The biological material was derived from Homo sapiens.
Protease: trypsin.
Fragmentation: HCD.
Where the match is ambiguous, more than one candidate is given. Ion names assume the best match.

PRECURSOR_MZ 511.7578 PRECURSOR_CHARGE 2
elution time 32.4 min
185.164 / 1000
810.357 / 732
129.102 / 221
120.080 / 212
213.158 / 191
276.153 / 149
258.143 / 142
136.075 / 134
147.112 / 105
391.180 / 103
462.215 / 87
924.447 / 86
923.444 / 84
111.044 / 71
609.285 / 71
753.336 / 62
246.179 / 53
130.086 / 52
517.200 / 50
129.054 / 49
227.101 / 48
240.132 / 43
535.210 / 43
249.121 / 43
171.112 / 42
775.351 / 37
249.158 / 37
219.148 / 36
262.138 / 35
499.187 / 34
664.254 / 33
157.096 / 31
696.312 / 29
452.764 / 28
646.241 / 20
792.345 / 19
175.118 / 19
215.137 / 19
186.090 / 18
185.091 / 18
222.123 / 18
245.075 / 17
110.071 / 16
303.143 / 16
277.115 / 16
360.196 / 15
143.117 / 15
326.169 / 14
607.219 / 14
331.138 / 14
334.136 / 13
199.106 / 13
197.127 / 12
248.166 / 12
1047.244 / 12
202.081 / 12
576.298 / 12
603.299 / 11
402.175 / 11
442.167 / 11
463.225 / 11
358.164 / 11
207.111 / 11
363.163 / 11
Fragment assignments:
120.080  immonium F
129.102  y1-H2O
130.086  y1-NH3
143.117  int LG-CO
147.112  y1
171.112  int LG
185.164  a2
202.081  int GGS
213.158  b2
245.075  int DQ(deam)
258.143  y2-H2O
276.153  y2
334.136  int FAD
363.163  int GSFA
391.180  y3
462.215  y4
609.285  y5
696.312  y6
753.336  y7
792.345  y8-H2O
810.357  y8
923.444  y9
924.447  y9 M+1
Proposed peptides:
1. VLGGSFADQ(deam)K, 99%
Modified residues: deamidation on Q9 | Formula: C45H71N11O16 | Bond coverage: 9 of 9 | Measured neutral mass: 1021.501 Da | Order taken from the database: none